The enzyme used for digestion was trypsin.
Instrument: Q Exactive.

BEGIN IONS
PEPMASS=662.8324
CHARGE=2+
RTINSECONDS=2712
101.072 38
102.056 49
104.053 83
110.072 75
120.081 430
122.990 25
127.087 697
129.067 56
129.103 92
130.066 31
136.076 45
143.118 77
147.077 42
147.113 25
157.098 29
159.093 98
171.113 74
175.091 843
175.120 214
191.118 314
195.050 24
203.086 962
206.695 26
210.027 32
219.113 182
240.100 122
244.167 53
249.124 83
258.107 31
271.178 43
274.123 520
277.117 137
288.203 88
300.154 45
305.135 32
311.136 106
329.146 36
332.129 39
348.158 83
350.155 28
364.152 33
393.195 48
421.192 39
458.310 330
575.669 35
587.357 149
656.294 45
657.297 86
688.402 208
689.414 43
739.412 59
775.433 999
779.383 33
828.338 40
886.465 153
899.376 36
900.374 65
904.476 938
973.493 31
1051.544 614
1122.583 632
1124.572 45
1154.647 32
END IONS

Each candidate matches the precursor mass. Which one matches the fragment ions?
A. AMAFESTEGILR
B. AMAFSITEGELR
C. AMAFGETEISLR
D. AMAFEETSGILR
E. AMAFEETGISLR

A, namely AMAFESTEGILR. How many b and y ions does each candidate match? 12 for A, 8 for B, 8 for C, 10 for D and 9 for E.

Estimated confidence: 0.99
Interpreted peaks: E immonium 102.056; M immonium 104.053; F immonium 120.081; internal GI-CO 143.118; internal GI 171.113; a2 175.091; y1 175.120; internal AF-CO 191.118; b2 203.086; internal AF 219.113; internal FE-CO 249.124; y2-NH3 271.178; b3 274.123; internal FE 277.117; y2 288.203; internal EGI 300.154; internal AFE 348.158; internal MAF 350.155; internal FES 364.152; a4 393.195; b4 421.192; y4 458.310; y5 587.357; y6 688.402; y7 775.433; y8-H2O 886.465; y8 904.476; y9 1051.544; y10 1122.583